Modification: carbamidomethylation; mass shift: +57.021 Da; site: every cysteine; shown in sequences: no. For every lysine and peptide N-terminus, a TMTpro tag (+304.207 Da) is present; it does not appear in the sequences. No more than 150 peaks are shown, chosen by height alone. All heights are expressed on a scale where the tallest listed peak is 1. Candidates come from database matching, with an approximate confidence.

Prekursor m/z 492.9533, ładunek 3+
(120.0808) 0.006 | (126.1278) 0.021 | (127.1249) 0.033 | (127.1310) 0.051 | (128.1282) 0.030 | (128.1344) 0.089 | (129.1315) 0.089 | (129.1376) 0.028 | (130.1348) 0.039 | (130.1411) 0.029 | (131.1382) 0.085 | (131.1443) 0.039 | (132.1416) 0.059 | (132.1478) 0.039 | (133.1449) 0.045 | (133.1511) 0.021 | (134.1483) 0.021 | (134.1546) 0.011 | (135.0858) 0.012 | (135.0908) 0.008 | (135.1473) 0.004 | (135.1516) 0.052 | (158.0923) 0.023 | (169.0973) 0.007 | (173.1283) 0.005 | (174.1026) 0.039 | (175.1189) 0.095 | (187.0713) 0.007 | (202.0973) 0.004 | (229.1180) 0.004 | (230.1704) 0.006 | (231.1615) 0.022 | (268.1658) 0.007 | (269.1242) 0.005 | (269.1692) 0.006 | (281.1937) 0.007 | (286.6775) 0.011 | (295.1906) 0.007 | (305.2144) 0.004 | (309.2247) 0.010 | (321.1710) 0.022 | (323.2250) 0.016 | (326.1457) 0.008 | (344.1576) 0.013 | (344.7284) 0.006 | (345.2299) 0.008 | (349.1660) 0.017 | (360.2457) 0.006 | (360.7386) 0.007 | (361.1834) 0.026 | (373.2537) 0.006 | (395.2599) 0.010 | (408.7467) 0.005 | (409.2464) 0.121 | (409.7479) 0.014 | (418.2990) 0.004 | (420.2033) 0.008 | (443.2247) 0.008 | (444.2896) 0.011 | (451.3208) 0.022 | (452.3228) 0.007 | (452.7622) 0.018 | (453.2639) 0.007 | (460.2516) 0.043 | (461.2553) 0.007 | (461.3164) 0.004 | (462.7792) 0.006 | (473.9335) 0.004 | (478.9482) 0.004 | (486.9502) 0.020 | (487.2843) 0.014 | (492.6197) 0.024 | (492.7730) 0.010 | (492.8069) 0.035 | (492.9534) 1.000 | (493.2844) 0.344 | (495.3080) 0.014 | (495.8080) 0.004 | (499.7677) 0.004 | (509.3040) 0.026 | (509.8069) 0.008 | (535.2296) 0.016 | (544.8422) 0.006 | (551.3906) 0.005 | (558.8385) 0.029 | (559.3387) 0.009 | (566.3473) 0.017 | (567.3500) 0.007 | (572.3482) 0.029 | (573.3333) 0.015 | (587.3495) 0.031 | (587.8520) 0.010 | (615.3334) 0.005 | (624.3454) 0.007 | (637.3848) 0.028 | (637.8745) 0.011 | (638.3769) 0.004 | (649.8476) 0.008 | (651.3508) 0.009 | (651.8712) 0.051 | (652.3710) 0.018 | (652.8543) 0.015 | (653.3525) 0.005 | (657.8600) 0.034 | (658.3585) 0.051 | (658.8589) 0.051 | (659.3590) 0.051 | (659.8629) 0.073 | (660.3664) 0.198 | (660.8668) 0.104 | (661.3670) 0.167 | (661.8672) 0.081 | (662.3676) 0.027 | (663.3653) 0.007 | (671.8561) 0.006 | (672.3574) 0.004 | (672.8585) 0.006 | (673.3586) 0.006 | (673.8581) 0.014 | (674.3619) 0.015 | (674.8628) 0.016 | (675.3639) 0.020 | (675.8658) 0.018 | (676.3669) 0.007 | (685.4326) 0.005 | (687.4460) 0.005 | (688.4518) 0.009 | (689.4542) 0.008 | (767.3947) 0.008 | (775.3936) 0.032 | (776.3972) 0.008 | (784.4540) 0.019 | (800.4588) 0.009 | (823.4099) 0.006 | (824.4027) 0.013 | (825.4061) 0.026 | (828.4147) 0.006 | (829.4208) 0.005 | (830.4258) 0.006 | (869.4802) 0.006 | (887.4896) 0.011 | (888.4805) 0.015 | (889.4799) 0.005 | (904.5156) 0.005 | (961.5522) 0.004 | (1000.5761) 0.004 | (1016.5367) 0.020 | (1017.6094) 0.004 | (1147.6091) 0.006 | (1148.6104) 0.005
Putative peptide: RQLDSIVGER
Match probability: 0.99
PTMs: only the fixed ones
Formula: C56[13C]7H110N18[15N]2O20
Precursor error: -0.0 ppm
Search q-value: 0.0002
Order taken from the database: none
Fragment annotation: 175.12 = y1; 361.18 = y3; 460.25 = y4; 573.33 = y5; 660.37 = y6; 775.39 = y7; 888.48 = y8; 1016.54 = y9; 461.32 = b1; 231.16 = b1²⁺; 295.19 = b2²⁺; 409.25 = b4²⁺; 904.52 = b5; 452.76 = b5²⁺; 1017.61 = b6; 509.30 = b6²⁺; 558.84 = b7²⁺; 587.35 = b8²⁺; 651.87 = b9²⁺; 158.09 = y1-NH3; 344.16 = y3-NH3; 443.22 = y4-NH3; 499.77 = y9-H2O²⁺; 572.35 = b2-NH3; 286.68 = b2-NH3²⁺; 685.43 = b3-NH3; 800.46 = b4-NH3; 887.49 = b5-NH3; 1000.58 = b6-NH3; 486.95 = p-H2O³⁺; 492.95 = p³⁺; 187.07 = internal GE; 229.12 = internal LD; 305.21 = tag ion; 126.13 = tag reporter; 127.12 = tag reporter; 127.13 = tag reporter; 128.13 = tag reporter; 128.13 = tag reporter; 129.13 = tag reporter; 129.14 = tag reporter; 130.13 = tag reporter; 130.14 = tag reporter; 131.14 = tag reporter; 131.14 = tag reporter; 132.14 = tag reporter; 132.15 = tag reporter; 133.14 = tag reporter; 133.15 = tag reporter; 134.15 = tag reporter; 134.15 = tag reporter; 135.15 = tag reporter; 135.15 = tag reporter; 409.75 = b4²⁺ iso1; 453.26 = b5²⁺ iso1; 461.26 = y4 iso1; 487.28 = p-H2O³⁺ iso1; 493.28 = p³⁺ iso1; 509.81 = b6²⁺ iso1; 559.34 = b7²⁺ iso1; 587.85 = b8²⁺ iso1; 652.37 = b9²⁺ iso1; 661.37 = y6 iso1; 662.37 = y6 iso2; 663.37 = y6 iso3; 776.40 = y7 iso1; 889.48 = y8 iso1

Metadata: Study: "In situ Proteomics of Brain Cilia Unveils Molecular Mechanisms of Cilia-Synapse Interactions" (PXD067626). Species: Mus musculus. Experimental condition: extract: streptavidin-enriched biotinylated proteins; fraction: fraction 5. Peptides were generated by digestion with trypsin. The spectra were recorded with HCD fragmentation.